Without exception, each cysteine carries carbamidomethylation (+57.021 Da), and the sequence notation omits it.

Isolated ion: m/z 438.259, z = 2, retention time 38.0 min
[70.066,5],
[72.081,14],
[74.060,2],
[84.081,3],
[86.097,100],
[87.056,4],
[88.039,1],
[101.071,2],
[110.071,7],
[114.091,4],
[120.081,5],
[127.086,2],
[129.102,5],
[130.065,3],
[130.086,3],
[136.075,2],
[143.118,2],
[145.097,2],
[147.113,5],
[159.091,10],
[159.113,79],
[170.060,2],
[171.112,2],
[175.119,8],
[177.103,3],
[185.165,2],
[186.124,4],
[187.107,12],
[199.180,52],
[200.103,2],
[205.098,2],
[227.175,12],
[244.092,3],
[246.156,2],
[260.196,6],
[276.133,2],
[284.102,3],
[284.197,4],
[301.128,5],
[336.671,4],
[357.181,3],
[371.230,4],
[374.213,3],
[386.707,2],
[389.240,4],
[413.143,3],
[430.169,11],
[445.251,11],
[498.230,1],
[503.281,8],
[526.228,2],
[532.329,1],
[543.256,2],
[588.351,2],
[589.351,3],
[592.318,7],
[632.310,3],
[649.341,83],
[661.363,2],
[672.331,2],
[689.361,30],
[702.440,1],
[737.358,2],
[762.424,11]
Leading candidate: LLGFAQAR (prob. 99%)
Molecular formula: C40H66N12O10; Backbone bonds with an ion: 7 of 7; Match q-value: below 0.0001; Protein match: Lysine--tRNA ligase (lysS, A0A9R0UE08); Location: 351-358; Stretches of unproven order: none
Peak identities:
175.119,y1
246.156,y2
374.213,y3
445.251,y4
592.318,y5
649.341,y6
762.424,y7
227.175,b2
284.197,b3
632.310,y6-NH3
199.180,a2
143.118,int(LG-CO)
171.112,int(LG)
177.103,int(GF-CO)
200.103,int(AQ)
205.098,int(GF)
276.133,int(GFA)
86.097,L/I immonium
101.071,Q immonium
120.081,F immonium

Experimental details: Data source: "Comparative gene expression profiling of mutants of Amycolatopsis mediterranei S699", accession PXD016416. The biological source of the sample is Amycolatopsis mediterranei S699. Conditions of this sample: material: cells. Proteins were proteolysed with trypsin. The mass spectrometer was Q Exactive.